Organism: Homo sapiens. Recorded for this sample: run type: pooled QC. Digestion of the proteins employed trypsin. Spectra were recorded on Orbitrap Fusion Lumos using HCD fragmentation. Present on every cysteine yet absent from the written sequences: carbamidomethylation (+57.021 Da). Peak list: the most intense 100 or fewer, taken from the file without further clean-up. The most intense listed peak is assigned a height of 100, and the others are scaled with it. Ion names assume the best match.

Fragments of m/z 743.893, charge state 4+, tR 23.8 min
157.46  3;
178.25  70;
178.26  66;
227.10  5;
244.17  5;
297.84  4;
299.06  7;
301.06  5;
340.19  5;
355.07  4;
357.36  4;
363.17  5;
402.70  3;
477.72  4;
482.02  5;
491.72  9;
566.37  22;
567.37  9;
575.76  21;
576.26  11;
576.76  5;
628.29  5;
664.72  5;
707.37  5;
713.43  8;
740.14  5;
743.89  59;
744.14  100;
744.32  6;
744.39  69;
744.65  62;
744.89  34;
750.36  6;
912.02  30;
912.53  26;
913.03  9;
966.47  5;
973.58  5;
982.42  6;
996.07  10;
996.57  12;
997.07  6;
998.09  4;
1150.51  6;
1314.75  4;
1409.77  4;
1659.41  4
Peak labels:
244.17  y2 +PK
566.37  y5 +PPK
713.43  y6 +F
973.58  y8 +FL
912.02  y17 2+
996.07  y19 2+ +PA
628.29  b5
363.17  b6 2+ +P
982.42  b8 +PC
491.72  b8 2+
1150.51  b10 +PA
575.76  b10 2+
402.70  b7-H2O 2+
743.89  precursor 4+
340.19  internal-PEL
567.37  y5 isotope
576.26  b10 2+ isotope
744.14  precursor 4+ isotope
744.39  precursor 4+ 2nd isotope
744.65  precursor 4+ 3rd isotope
912.53  y17 2+ isotope
913.03  y17 2+ 2nd isotope
996.57  y19 2+ isotope
997.07  y19 2+ 2nd isotope
Proposed peptides:
  KTHTCPPCPAPELLGGPSVFLFPPKPK (90%)
Modified residues: only the fixed ones
Monoisotopic mass: 2971.5452 Da
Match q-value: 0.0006
Measured neutral mass: 2971.543 Da
Termini: one end was not made by the enzyme
Stretches of unproven order: K1-C5, P7-C8, P9-A10, P11-V19, F20-L21, P23-K25, P26-K27